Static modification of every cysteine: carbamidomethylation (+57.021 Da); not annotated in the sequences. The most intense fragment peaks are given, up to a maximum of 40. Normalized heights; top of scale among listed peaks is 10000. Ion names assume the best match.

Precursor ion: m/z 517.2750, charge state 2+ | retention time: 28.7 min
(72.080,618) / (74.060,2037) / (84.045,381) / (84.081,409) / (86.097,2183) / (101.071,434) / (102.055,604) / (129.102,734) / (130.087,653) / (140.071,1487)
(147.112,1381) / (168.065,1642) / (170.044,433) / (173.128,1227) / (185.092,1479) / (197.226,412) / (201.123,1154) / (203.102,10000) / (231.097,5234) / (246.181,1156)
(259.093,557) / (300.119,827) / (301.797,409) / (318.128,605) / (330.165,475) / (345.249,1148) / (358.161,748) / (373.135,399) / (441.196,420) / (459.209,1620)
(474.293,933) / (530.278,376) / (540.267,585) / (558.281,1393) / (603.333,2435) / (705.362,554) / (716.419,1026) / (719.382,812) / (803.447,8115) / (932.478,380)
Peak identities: a2 = 203.102, y7 = 803.447, b2 = 231.097, y5 = 603.333, L/I immonium = 86.097, a1 = 74.060, int. ESIE = 459.209, y1 = 147.112, int. SI-CO = 173.128, y2 = 246.181, int. SI = 201.123, y3 = 345.249, y6 = 716.419, y4 = 474.293, b3-H2O = 300.119, int. EEV = 358.161, y1-H2O = 129.102, y1-NH3 = 130.087, V immonium = 72.080, b3 = 318.128, E immonium = 102.055, int. EE = 259.093, int. ESI = 330.165, K-NH3 immonium = 84.081, E-H2O immonium = 84.045
Interpretation: TESIEEVVK - 99%
Chemical formula: C44H76N10O18; Theoretical neutral mass: 1032.5339 Da; Precursor error: +1.5 ppm; Matched intensity: 80%; Source protein: Transcription elongation factor (SMACR_05797, A0A8S8ZIT1); Residues: 156-164; Observed mass: 1032.535 Da; Residues the ladder does not order: T1-E2

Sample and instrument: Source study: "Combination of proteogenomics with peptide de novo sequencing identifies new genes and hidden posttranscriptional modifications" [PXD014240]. The biological source of the sample is Sordaria macrospora. Digestion: trypsin.